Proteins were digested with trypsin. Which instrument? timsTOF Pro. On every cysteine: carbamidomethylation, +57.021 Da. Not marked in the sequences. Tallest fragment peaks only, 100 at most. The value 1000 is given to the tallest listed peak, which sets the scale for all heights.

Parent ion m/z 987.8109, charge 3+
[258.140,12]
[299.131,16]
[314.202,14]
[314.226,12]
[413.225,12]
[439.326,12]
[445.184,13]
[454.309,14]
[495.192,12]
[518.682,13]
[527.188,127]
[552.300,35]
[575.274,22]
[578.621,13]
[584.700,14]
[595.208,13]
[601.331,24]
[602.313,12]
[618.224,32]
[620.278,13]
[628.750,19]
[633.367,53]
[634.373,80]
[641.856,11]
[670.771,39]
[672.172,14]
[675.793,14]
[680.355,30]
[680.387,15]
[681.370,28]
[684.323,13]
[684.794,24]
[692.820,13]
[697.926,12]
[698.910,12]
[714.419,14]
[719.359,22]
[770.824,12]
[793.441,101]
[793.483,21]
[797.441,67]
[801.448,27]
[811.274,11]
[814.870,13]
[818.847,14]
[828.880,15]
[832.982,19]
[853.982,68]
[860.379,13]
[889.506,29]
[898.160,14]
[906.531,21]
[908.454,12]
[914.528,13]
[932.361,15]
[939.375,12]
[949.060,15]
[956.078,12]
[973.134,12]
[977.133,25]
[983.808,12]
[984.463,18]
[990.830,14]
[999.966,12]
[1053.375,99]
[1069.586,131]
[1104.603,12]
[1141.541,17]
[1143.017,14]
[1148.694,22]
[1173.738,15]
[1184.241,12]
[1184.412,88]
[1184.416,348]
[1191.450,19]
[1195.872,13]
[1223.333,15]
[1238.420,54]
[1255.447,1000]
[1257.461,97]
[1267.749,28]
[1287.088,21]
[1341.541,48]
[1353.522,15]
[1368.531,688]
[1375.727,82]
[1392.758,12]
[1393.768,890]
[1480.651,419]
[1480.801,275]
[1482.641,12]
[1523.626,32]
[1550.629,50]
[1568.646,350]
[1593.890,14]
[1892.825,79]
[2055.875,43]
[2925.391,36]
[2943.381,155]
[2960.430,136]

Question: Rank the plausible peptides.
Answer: M[Oxidation]PYGCGEQNMAILSPNIYILQYLEK, 98%

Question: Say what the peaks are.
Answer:
552.300: y4+
680.355: y5+
793.441: y6+
906.531: y7+
1069.586: y8+
1393.768: y11+
1480.801: y12+
1593.890: y13+
797.441: y13++
853.982: y14++
889.506: y15++
811.274: b7+
1053.375: b9+
1184.416: b10+
1255.447: b11+
1368.531: b12+
1568.646: b14+
1892.825: b17+
2055.875: b18+
258.140: y2-H2O+
1191.450: b11-CH4SO+
1238.420: b11-NH3+
1550.629: b14-H2O+
299.131: internal-SPN
445.184: internal-QNMA
601.331: internal-PNIYI
714.419: internal-PNIYIL

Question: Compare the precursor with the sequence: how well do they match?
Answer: Referenced to the computed m/z of 987.8114, the error is -0.5 ppm.

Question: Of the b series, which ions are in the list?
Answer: b7, b9, b10, b11, b12, b14, b17 and b18.